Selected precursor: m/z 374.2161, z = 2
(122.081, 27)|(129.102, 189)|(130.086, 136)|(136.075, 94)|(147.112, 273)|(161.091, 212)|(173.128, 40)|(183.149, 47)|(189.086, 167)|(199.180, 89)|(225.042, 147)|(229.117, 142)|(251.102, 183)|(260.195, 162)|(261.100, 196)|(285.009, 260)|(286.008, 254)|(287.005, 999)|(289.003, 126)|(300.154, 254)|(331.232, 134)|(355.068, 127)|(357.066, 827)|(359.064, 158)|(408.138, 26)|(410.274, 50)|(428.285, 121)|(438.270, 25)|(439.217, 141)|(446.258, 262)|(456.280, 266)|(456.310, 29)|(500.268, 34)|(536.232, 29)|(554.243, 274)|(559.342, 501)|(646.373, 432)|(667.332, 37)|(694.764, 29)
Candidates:
1. TSLDALK, 99%
Modified residues: none | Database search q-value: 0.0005 | From protein: Protein kinase domain-containing protein (SS50377_18364, V6LC62) | Position in protein: 458-464 | Residues the ladder does not order: none
Peak identities:
  147.112 y1
  260.195 y2
  331.232 y3
  446.258 y4
  559.342 y5
  646.373 y6
  189.086 b2
  129.102 y1-H2O
  130.086 y1-NH3
  161.091 a2
  300.154 internal LDA

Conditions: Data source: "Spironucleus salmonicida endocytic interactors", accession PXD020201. Taxonomy: Spironucleus salmonicida. Proteolysis: trypsin. The mass spectrometer was Orbitrap Fusion Lumos.